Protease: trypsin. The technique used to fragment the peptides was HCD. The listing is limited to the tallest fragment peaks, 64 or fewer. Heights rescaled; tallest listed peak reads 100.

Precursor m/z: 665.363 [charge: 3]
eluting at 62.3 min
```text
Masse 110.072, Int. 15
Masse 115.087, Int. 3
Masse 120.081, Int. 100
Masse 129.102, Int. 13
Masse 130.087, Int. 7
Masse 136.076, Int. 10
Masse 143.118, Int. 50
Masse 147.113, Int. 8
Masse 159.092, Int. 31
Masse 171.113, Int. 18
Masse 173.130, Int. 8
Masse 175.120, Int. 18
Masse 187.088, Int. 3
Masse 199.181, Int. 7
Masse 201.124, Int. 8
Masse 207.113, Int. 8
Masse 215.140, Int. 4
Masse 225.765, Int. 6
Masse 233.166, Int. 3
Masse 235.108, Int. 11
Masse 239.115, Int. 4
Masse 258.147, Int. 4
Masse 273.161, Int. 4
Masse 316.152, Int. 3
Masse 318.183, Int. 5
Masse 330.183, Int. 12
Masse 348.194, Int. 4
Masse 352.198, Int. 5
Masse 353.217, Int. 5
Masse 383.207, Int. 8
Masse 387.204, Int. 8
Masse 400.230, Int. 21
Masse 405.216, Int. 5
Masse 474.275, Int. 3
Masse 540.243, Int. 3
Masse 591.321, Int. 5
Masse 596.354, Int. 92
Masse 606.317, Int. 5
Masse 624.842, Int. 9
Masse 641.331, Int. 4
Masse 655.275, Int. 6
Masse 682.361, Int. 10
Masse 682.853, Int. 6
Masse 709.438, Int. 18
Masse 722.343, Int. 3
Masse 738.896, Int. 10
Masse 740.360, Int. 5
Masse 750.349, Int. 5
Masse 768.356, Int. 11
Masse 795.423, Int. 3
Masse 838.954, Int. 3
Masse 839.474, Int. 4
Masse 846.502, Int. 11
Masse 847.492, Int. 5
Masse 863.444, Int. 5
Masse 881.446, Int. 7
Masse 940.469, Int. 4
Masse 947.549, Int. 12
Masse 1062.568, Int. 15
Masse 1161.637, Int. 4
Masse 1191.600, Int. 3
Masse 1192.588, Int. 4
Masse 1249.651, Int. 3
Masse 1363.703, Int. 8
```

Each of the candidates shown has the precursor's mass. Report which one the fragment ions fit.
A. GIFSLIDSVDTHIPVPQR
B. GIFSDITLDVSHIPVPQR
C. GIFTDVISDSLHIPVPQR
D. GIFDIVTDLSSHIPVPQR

Answer: A (GIFSLIDSVDTHIPVPQR).

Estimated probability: 0.99
Fragment ions:
  110.072 H immonium
  120.081 F immonium
  143.118 a2
  171.113 b2
  173.130 internal-SL-CO
  175.120 y1
  201.124 internal-SL
  207.113 internal-FS-CO
  235.108 internal-FS
  239.115 internal-TH
  316.152 internal-IDS
  318.183 b3
  330.183 internal-IFS-H2O
  348.194 internal-IFS
  352.198 internal-THI
  383.207 y3-NH3
  387.204 b4-H2O
  400.230 y3
  405.216 b4
  474.275 y8++
  596.354 y5
  624.842 y11++
  682.361 y12++
  709.438 y6
  738.896 y13++
  795.423 y14++
  838.954 y15++
  846.502 y7
  947.549 y8
  1062.568 y9
  1161.637 y10
  1363.703 y12